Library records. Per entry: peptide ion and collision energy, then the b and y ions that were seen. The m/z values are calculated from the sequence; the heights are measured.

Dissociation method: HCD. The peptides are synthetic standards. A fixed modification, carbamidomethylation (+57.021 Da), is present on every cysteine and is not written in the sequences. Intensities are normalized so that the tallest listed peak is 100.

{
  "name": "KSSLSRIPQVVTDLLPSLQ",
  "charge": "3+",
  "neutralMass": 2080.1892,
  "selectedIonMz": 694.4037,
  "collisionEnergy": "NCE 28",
  "productMz": [147.0764, 260.1605, 347.1925, 444.2453, 557.3293, 598.3615, 648.8853, 706.3988, 762.9409, 772.4676, 819.4828, 868.0093, 911.5253, 968.0673],
  "intensity": [28, 13, 2, 52, 2, 2, 1, 15, 42, 1, 100, 2, 13, 11],
  "assignment": ["y1", "y2", "y3", "y4", "y5", "b11++", "b12++", "b13++", "b14++", "b7", "b15++", "b16++", "b17++", "b18++"]
}

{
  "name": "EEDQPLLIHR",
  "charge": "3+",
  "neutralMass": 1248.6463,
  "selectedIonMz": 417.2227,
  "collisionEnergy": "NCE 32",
  "productMz": [156.5926, 175.1190, 213.1346, 259.0925, 269.6766, 312.1779, 326.2187, 374.7451, 425.2619, 502.1780, 538.3460, 599.2308, 651.4301, 748.4828],
  "intensity": [2, 43, 4, 4, 6, 45, 5, 34, 66, 6, 100, 2, 38, 35],
  "assignment": ["y2++", "y1", "y3++", "b2", "y4++", "y2", "y5++", "y6++", "y3", "b4", "y4", "b5", "y5", "y6"]
}

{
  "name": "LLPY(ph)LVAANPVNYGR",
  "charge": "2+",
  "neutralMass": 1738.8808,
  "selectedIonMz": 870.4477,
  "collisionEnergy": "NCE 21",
  "productMz": [227.1754, 232.1404, 395.2037, 509.2467, 680.3419, 705.3679, 757.3636, 779.4103, 813.9056, 819.4108, 850.4474, 890.4479, 921.4846, 961.4850, 1035.5275, 1060.5535, 1173.6375, 1508.7549, 1513.7198],
  "intensity": [1, 2, 1, 2, 2, 7, 100, 6, 1, 7, 5, 6, 5, 8, 4, 3, 1, 1, 2],
  "assignment": ["b2", "y2", "y3", "y4", "b5", "y6", "y13++", "b6", "y14++", "y7", "b7", "y8", "b8", "y9", "b9", "y10", "y11", "b13", "y13"]
}

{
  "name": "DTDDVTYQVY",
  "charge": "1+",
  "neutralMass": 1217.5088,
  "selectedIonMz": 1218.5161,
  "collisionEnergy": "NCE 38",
  "productMz": [182.0812, 217.0819, 281.1496, 332.1089, 447.1358, 546.2042, 647.2519, 810.3152],
  "intensity": [16, 78, 3, 83, 100, 16, 12, 2],
  "assignment": ["y1", "b2", "y2", "b3", "b4", "b5", "b6", "b7"]
}

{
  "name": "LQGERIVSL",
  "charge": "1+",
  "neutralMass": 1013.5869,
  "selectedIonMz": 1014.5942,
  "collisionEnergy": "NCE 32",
  "productMz": [242.1499, 299.1714, 584.3151, 587.3875, 697.3992, 773.4516, 796.4676, 883.4996, 901.5101],
  "intensity": [8, 3, 26, 19, 5, 6, 8, 12, 100],
  "assignment": ["b2", "b3", "b5", "y5", "b6", "y7", "b7", "b8", "y8"]
}

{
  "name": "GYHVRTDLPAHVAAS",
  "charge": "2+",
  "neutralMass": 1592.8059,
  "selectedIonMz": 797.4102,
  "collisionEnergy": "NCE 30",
  "productMz": [177.0870, 347.1925, 358.1510, 457.2194, 471.7432, 484.2514, 520.2696, 555.2885, 555.7881, 613.3205, 624.3176, 652.3413, 673.8518, 687.3679, 709.3704, 744.8890, 765.4254, 829.3951, 942.4792, 1039.5320, 1110.5691, 1236.6696, 1247.6279],
  "intensity": [3, 2, 4, 2, 4, 7, 6, 1, 14, 2, 100, 7, 43, 2, 43, 17, 4, 20, 19, 1, 48, 1, 6],
  "assignment": ["y2", "y4", "b3", "b4", "b8++", "y5", "b9++", "y6", "b10++", "b5", "b11++", "y7", "b12++", "y13++", "b13++", "b14++", "y8", "b7", "b8", "b9", "b10", "y12", "b11"]
}

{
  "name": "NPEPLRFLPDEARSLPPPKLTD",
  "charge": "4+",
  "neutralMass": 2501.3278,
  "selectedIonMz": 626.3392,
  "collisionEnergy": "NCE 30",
  "productMz": [134.0448, 212.1030, 235.0925, 341.1456, 348.1765, 384.2185, 427.7296, 476.2715, 484.2766, 512.6070, 573.3243, 579.3090, 611.6600, 651.3582, 662.3670, 670.3770, 689.0529, 707.3835, 719.8804, 721.4038, 756.7548, 764.4180, 767.4298, 768.4069, 796.7689, 824.9489, 854.4519, 868.4600, 967.5459],
  "intensity": [7, 17, 24, 13, 7, 8, 5, 3, 5, 21, 8, 7, 1, 11, 11, 12, 3, 1, 4, 100, 3, 25, 13, 82, 12, 3, 4, 7, 3],
  "assignment": ["y1", "b2", "y2", "b3", "y3", "y7++", "b7++", "y4", "y9++", "y14+++", "y5", "b15+++", "b16+++", "y17+++", "y12++", "y6", "y18+++", "b6", "y13++", "y19+++", "b20+++", "y20+++", "y7", "y14++", "y21+++", "y15++", "b7", "b15++", "y9"]
}

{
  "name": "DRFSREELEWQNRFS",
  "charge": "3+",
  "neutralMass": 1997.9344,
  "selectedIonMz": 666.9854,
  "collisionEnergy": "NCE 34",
  "productMz": [106.0499, 253.1183, 272.1353, 331.6721, 396.1934, 409.2194, 419.2037, 460.7147, 506.2358, 517.2567, 523.2623, 581.7780, 651.3209, 674.8177, 738.8469, 747.3602, 790.8762, 791.3795, 795.8684, 837.4002, 864.4105, 966.4428, 1079.5269],
  "intensity": [19, 26, 26, 30, 26, 15, 19, 74, 19, 19, 52, 100, 67, 33, 33, 11, 11, 11, 15, 59, 33, 22, 15],
  "assignment": ["y1", "y2", "b2", "b5++", "b6++", "y3", "b3", "b7++", "b4", "b8++", "y4", "b9++", "y5", "b10++", "b11++", "y11++", "y12++", "b6", "b12++", "y6", "y13++", "y7", "y8"]
}

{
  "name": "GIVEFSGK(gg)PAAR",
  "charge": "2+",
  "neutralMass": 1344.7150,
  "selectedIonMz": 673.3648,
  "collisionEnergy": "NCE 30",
  "productMz": [171.1128, 175.1190, 246.1561, 270.1812, 317.1932, 357.2063, 399.2238, 400.7223, 414.2459, 474.2565, 538.7778, 546.2922, 588.3120, 633.3243, 644.8541, 656.3839, 713.4053, 800.4373, 932.4836, 947.5057, 1076.5483, 1171.6106, 1175.6167],
  "intensity": [30, 8, 4, 31, 1, 2, 15, 5, 64, 18, 5, 3, 11, 2, 1, 10, 50, 100, 5, 86, 59, 1, 17],
  "assignment": ["b2", "y1", "y2", "b3", "y3", "y6++", "b4", "y7++", "y4", "y8++", "y9++", "b5", "y10++", "b6", "y11++", "y5", "y6", "y7", "b8", "y8", "y9", "b11", "y10"]
}

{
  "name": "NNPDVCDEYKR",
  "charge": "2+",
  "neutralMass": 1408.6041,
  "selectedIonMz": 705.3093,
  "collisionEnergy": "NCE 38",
  "productMz": [175.1190, 229.0931, 303.2139, 326.1459, 435.6924, 441.1729, 466.2773, 485.2266, 542.7401, 591.2664, 595.3198, 648.2879, 710.3468, 870.3774, 969.4459, 1084.4728, 1181.5255],
  "intensity": [51, 39, 9, 3, 11, 3, 21, 12, 8, 43, 54, 1, 36, 98, 77, 56, 100],
  "assignment": ["y1", "b2", "y2", "b3", "y6++", "b4", "y3", "y7++", "y8++", "y9++", "y4", "y10++", "y5", "y6", "y7", "y8", "y9"]
}

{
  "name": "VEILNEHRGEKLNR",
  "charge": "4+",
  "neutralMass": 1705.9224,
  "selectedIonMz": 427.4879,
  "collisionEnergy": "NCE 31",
  "productMz": [175.1190, 229.1183, 289.1619, 342.2024, 393.2035, 402.2459, 418.2191, 455.9164, 493.6111, 505.2861, 511.6108, 536.6252, 569.8074, 626.8289, 683.3709, 739.9130],
  "intensity": [7, 14, 5, 1, 2, 4, 5, 18, 11, 4, 14, 6, 4, 79, 100, 4],
  "assignment": ["y1", "b2", "y2", "b3", "b10+++", "y3", "b7++", "y11+++", "y12+++", "y8++", "b13+++", "y13+++", "y9++", "y10++", "y11++", "y12++"]
}

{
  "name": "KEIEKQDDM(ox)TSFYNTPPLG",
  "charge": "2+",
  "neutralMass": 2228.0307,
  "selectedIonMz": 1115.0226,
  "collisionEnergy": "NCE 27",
  "productMz": [286.1761, 371.2289, 383.2289, 484.2766, 500.2715, 628.3665, 761.3828, 871.4520, 873.3880, 923.9118, 972.4382, 986.4789, 1077.5066, 1096.5310, 1321.5940],
  "intensity": [7, 1, 100, 8, 2, 2, 1, 3, 2, 5, 6, 3, 6, 1, 1],
  "assignment": ["y3", "b3", "y4", "y5", "b4", "b5", "y7", "b7", "b14++", "b15++", "b16++", "b8", "b18++", "y10", "b11"]
}

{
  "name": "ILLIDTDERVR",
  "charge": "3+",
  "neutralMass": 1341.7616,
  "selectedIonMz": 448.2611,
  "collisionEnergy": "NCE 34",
  "productMz": [175.1190, 215.6479, 227.1754, 274.1874, 280.1692, 337.6826, 340.2595, 388.2065, 430.2885, 445.7200, 502.2620, 558.8040, 615.3461, 674.3580, 775.4057, 890.4326, 1003.5167],
  "intensity": [10, 4, 31, 3, 40, 2, 2, 45, 3, 16, 44, 100, 38, 2, 3, 6, 2],
  "assignment": ["y1", "y3++", "b2", "y2", "y4++", "y5++", "b3", "y6++", "y3", "y7++", "y8++", "y9++", "y10++", "y5", "y6", "y7", "y8"]
}

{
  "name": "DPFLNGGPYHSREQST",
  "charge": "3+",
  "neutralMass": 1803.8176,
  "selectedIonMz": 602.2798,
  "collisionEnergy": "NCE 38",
  "productMz": [120.0655, 207.0975, 213.0870, 360.1554, 422.6990, 473.2395, 504.2307, 549.7538, 552.7571, 581.2678, 587.2824, 609.7785, 620.2998, 666.8000, 707.3318, 723.3420, 796.8762, 844.3907, 845.4026, 1007.4541, 1104.5068, 1161.5283, 1218.5498],
  "intensity": [80, 12, 95, 68, 32, 11, 11, 5, 29, 30, 5, 37, 20, 57, 100, 33, 11, 62, 27, 14, 24, 6, 12],
  "assignment": ["y1", "y2", "b2", "b3", "y7++", "b4", "y8++", "b10++", "y9++", "y10++", "b5", "y11++", "y5", "y12++", "y6", "y13++", "y14++", "y7", "y15++", "y8", "y9", "y10", "y11"]
}